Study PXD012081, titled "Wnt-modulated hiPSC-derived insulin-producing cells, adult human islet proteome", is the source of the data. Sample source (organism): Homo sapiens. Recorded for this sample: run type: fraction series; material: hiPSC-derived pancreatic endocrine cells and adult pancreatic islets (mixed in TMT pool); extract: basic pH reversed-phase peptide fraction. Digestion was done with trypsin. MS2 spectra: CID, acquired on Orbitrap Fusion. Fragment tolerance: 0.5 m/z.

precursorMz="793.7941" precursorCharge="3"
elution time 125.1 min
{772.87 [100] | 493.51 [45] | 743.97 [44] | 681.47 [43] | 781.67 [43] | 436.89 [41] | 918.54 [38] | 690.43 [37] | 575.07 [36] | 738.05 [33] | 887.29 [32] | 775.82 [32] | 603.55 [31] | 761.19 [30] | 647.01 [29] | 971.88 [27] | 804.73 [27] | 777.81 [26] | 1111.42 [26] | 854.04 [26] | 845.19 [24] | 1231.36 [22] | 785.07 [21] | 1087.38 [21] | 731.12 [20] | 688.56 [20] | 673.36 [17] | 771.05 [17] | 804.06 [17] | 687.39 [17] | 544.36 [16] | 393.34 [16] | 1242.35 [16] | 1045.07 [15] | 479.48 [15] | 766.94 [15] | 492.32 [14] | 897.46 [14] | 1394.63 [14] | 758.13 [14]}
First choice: [+229.1629]-K[+229.1629]VVSIYGSSIDVELQQR
How sure: 0.99
Modified residues: a TMT 6/10/11-plex tag on the N-terminus and a TMT 6/10/11-plex tag on K1
Calculated mass: 2378.3575 Da
Precursor mass error: +1.2 ppm
Intensity explained: 52%
Backbone bonds with an ion: 12 of 16
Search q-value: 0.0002
From protein: AP-1 complex subunit gamma-1 (AP1G1, O43747)
Protein positions: 546-562
Residues whose order the peaks leave open: L14-R17
Fragment annotation:
393.34	b3²⁺
436.89	b4²⁺
493.51	b5²⁺
544.36	y9²⁺ or y4
575.07	b6²⁺
603.55	b7²⁺
647.01	b8²⁺
673.36	y5
681.47	b9-H2O²⁺
690.43	b9²⁺
738.05	b10-H2O²⁺
804.73	b11²⁺
845.19	b12-H2O²⁺ or b12-NH3²⁺
854.04	b12²⁺
887.29	y7
897.46	y16²⁺
918.54	b13²⁺
1087.38	y9
1231.36	y11
1394.63	y12